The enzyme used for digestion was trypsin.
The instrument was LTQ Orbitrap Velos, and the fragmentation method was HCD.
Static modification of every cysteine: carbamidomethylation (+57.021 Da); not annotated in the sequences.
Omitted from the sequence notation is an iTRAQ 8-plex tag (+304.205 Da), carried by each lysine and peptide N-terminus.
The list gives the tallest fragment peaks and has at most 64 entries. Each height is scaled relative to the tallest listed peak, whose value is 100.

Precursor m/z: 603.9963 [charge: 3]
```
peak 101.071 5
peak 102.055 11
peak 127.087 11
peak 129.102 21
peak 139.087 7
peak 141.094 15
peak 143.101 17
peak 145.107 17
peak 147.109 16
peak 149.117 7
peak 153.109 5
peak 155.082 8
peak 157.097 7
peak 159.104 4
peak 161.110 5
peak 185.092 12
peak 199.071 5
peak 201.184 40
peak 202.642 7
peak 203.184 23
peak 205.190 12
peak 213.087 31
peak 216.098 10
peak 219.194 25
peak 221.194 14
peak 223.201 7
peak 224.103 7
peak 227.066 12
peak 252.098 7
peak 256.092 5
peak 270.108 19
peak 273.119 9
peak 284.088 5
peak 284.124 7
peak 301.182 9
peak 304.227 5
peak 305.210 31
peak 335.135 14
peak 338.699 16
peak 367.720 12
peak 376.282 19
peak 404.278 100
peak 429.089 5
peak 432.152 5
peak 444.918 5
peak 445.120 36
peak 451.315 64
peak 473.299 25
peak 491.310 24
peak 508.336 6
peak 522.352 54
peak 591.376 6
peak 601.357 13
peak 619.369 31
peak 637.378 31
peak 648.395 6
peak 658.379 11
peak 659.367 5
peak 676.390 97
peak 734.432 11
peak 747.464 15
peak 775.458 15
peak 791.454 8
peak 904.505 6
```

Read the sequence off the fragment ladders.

A precursor at m/z 603.9963 with charge 3+ means a neutral mass of 1808.967 Da.

y ions in order from the C-terminus, measured from water plus a proton (19.018):
y1 451.315: +432.297 = K(+304.21)
y2 522.352: +71.037 = A
y3 637.378: +115.026 = D
y4 734.432: +97.054 = P
y5 791.454: +57.022 = G
From the end of the y ladder to the whole peptide (MH+): 1018.52 = a gap, not read here

Reading from the N-terminal end, the b series starts at a proton (1.007):
b1 404.278: +403.271 = V with the terminal +304.21
b2 491.310: +87.032 = S
b3 619.369: +128.059 = Q
b4 676.390: +57.021 = G
b5 775.458: +99.068 = V
b6 904.505: +129.047 = E

The complement of y 791.454 lies 115.02 from b 904.505: D

With a calculated mass of 1808.973 Da, VSQGVEDGPDAK is the matched peptide.

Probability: 99%
Matched peaks: b1 at 404.278, b4 at 676.390, y1 at 451.315, y2 at 522.352, y3 at 637.378, cleaved tag at 305.210, internal-PD at 213.087, b3 at 619.369, b2-18 at 473.299, b2 at 491.310, internal-GV-28 at 129.102, internal-DGP at 270.108, a1 at 376.282, b5 at 775.458, a5 at 747.464, b3-18 at 601.357, y4^2 at 367.720, internal-PD-28 at 185.092, internal-GP-28 at 127.087, y4 at 734.432, imm(E) at 102.055, b4-18 at 658.379, internal-SQ at 216.098, internal-SQG at 273.119, internal-GP at 155.082, y5 at 791.454, internal-GV at 157.097, internal-PDA at 284.124, a4 at 648.395, a3 at 591.376, b6 at 904.505, b4-17 at 659.367, imm(Q) at 101.071